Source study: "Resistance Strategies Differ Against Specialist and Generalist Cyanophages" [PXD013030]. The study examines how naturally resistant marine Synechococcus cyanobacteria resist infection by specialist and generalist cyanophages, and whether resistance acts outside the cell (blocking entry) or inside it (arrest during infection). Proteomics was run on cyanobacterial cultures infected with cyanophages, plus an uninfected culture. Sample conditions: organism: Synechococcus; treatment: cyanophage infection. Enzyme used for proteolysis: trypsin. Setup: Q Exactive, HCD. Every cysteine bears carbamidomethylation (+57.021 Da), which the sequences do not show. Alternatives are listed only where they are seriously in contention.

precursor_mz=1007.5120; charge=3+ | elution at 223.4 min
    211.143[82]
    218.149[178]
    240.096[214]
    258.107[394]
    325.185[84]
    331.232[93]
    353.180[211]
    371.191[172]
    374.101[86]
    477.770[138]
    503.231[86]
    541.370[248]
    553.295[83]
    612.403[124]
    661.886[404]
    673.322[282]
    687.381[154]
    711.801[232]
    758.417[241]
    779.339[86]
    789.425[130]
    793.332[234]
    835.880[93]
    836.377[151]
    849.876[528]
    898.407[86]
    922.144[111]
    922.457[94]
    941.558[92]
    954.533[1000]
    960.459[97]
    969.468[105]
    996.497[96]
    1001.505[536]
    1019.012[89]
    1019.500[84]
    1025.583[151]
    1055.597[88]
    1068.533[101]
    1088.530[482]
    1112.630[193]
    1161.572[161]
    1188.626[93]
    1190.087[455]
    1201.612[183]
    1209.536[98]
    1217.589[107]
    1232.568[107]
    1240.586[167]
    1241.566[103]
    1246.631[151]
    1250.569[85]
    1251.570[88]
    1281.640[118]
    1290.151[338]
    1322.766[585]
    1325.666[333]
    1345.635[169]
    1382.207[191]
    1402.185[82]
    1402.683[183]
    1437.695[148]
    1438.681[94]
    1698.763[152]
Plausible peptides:
* EQLASLGGEVVGEDYLPLGNTEVAPIIAK and a calcium ion in place of two protons (+37.947 Da), position not fixed by the fragments [probable, 90%]
Explained peaks:
211.143: internal LP
218.149: y(2)
240.096: b(2)-H2O
258.107: b(2)
331.232: y(3)
353.180: b(3)-H2O
371.191: b(3)
541.370: y(5)
612.403: y(6)
661.886: y(13)(2+)
941.558: y(9)
969.468: y(18)(2+)
1001.505: p-H2O(3+)
1019.012: y(19)(2+)
1055.597: y(10)
1112.630: y(11)
1161.572: y(22)(2+)
1190.087: y(23)(2+)
1246.631: y(24)(2+)
1281.640: y(25)-NH3(2+)
1290.151: y(25)(2+)
1322.766: y(13)
1325.666: y(26)(2+)
1382.207: y(27)(2+)
1698.763: b(16)